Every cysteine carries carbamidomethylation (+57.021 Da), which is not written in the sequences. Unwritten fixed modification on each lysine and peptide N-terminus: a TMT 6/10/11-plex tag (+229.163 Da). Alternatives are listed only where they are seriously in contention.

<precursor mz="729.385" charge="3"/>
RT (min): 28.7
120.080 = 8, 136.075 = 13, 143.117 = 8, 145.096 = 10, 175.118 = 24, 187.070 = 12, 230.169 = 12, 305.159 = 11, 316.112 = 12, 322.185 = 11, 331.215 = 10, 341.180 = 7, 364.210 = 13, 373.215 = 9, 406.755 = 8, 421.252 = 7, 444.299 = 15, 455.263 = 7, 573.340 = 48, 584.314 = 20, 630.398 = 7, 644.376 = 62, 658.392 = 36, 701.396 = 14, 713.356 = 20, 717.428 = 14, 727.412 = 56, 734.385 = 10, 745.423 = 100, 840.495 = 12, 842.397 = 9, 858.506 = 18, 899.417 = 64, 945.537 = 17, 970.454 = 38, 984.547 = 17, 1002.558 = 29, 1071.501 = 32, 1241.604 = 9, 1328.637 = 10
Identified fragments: 175.118: y1 +R; 322.185: y2 +F; 421.252: y3 +V; 584.314: y4 +Y; 713.356: y5 +E; 842.397: y6 +E; 899.417: y7 +G; 970.454: y8 +A; 1071.501: y9 +T; 1241.604: y11 +GL; 1328.637: y12 +S; 331.215: b1 +T; 444.299: b2 +L; 573.340: b3 +E; 644.376: b4 +A; 745.423: b5 +T; 858.506: b6 +I; 945.537: b7 +S; 1002.558: b8 +G; 305.159: y2-NH3; 727.412: b5-H2O; 840.495: b6-H2O; 984.547: b8-H2O; 717.428: a5; 187.070: internal GE; 316.112: internal GEE; 120.080: immonium F; 136.075: immonium Y; 230.169: whole tag
Top hit: TLEATISGLTAGEEYVFR - confident
Mods: only the fixed ones | Formula: C95[13C]4H157N22[15N]O32 | Theoretical neutral mass: 2185.1470 Da | Matched intensity: 85% | Cleavages seen: 17 of 17 | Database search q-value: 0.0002

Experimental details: Digestion was done with trypsin. Fragmentation was done with HCD.